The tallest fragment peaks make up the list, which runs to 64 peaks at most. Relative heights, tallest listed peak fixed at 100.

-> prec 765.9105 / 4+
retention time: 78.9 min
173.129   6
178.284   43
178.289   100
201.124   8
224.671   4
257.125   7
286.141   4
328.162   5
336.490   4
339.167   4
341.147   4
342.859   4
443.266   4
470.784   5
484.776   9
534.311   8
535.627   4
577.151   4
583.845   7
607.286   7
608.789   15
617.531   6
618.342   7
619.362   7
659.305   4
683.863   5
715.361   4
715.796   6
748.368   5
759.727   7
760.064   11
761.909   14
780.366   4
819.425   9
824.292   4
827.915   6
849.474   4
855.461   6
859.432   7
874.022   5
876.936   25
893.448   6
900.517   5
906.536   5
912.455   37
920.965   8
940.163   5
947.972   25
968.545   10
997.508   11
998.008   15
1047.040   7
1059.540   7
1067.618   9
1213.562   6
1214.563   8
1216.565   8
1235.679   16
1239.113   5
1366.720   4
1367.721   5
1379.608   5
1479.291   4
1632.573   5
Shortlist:
- GAQATDIVVLVVAADDGVMPQTIEAIQHAK, 90%
Modified residues: none | Formula: C133H222N36O44S | Theoretical neutral mass: 3059.5961 Da | Error: +5.5 ppm | Bonds covered: 12 of 29 | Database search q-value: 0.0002 | Organism: Escherichia coli | Order not fixed by the main ion series: G1-Q3, T5-V9, G17-V18, P20-K30
Labelled peaks:
201.124	y2-NH3
257.125	b3
328.162	b4
618.342	y11++
683.863	y12++
761.909	y14++
819.425	y15++
855.461	b9
876.936	y16++
912.455	y17++
947.972	y18++
968.545	b10
997.508	y19++
998.008	y19++ isotope
1047.040	y20++
1067.618	b11
1235.679	y11
1366.720	y12
1367.721	y12 isotope

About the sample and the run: The sample material stems from Escherichia coli. The sample: fraction: peptide SEC fraction 6. enzyme=trypsin. Tandem mass spectra were obtained on Orbitrap Fusion Lumos by means of HCD fragmentation.